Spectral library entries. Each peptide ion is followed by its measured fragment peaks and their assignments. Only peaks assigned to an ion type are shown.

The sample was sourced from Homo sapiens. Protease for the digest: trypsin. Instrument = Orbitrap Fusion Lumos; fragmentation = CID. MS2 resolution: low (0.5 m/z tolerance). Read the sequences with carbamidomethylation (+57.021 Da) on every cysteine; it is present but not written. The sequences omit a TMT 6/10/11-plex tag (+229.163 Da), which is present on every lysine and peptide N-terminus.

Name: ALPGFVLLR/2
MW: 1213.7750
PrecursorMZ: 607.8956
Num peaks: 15
175.1 9 y1
273.2 27 a1
301.2 86 b1
384.2 13 y3-17
386.3 26 a2
401.3 7 y3
414.3 100 b2
568.4 16 b4
715.5 34 b5
786.5 15 a6
801.5 87 y7
814.5 41 b6
914.6 17 y8
927.6 19 b7
1040.7 9 b8
Match confidence: 99%

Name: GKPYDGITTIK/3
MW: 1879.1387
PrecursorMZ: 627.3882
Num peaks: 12
322.9 4 b2^2
376.3 9 y1
377.2 3 y1 13C
489.4 5 y2
510.6 100 b5^2
539.1 10 b6^2
590.5 6 y3
595.8 22 b7^2
644.5 1 b2
691.5 11 y4
696.9 5 b9^2
861.8 37 y6
Match confidence: 99%

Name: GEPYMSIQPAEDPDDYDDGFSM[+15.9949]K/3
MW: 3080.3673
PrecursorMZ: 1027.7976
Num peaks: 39
376.4 4 y1
416.3 3 b2
523.4 3 y2
610.4 15 y3
611.4 4 y3 13C
676.5 6 b4
768.1 40 y11^2
807.5 12 b5
808.5 4 b5 13C
814.5 8 y5
815.5 4 y5 13C
825.3 12 y12^2
876.5 6 b6-18
890.3 10 y13^2
894.5 6 b6
895.4 4 b6 13C
929.6 7 y6
965.2 17 y15-18^2
973.9 57 y15^2
1007.6 35 b7
1008.6 17 b7 13C
1044.5 10 y7
1045.6 6 y7 13C
1134.6 5 b18^2
1135.6 100 b8
1136.6 70 b8 13C
1207.6 5 y8
1208.7 3 y8 13C
1303.7 6 b10
1322.5 3 y9
1432.7 18 b11
1433.7 16 b11 13C
1534.7 13 y11
1535.7 13 y11 13C
1547.8 16 b12
1548.7 14 b12 13C
1649.7 10 y12
1650.7 11 y12 13C
1946.9 5 y15
Match confidence: 99%